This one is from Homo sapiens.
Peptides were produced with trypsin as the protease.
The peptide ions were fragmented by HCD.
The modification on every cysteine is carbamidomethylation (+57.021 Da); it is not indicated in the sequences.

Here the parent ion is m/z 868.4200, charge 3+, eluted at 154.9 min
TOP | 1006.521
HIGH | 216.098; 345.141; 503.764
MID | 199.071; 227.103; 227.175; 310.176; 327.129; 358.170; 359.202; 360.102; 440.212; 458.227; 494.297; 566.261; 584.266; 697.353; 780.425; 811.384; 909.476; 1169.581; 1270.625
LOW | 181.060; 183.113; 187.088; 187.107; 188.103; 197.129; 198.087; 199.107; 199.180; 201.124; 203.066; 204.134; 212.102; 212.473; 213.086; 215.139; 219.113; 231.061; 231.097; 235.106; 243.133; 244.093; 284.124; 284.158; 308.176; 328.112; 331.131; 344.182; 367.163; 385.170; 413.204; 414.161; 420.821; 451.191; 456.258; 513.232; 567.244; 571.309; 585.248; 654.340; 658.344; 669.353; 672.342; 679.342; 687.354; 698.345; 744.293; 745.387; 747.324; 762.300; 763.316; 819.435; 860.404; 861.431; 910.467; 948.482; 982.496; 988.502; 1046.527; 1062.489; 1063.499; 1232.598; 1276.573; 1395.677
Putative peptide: NTEILTGSWSDQTYPEGTQAIYK via the M+1 peak (prob. 90%)
Theoretical neutral mass: 2601.2235 Da
Cleavages seen: 11 of 22
Protein match: Complement factor H (CFH, P08603)
Protein positions: 29-51
Observed mass: 2602.238 Da (M+1 peak)
Ions assigned:
| m/z | ion |
|---|---|
| 310.176 | y2 |
| 494.297 | y4 |
| 780.425 | y7 |
| 909.476 | y8 |
| 1006.521 | y9 |
| 503.764 | y9 2+ |
| 1169.581 | y10 |
| 1270.625 | y11 |
| 216.098 | b2 |
| 345.141 | b3 |
| 458.227 | b4 |
| 571.309 | b5 |
| 988.502 | y9-H2O |
| 198.087 | b2-H2O |
| 199.071 | b2-NH3 |
| 327.129 | b3-H2O |
| 328.112 | b3-NH3 |
| 440.212 | b4-H2O |
| 654.340 | b6-H2O |
| 188.103 | a2 |
| 197.129 | int. LT-H2O |
| 199.107 | int. PE-CO |
| 199.180 | int. IL-CO |
| 203.066 | int. SD |
| 213.086 | int. TE-H2O |
| 215.139 | int. LT |
| 227.103 | int. PE |
| 227.175 | int. IL |
| 231.097 | int. TE |
| 243.133 | int. EI |
| 244.093 | int. DQ |
| 284.124 | int. PEG |
| 344.182 | int. TEI |
| 358.170 | int. GTQA |
| 385.170 | int. PEGT |
| 513.232 | int. PEGTQ |
| 584.266 | int. PEGTQA |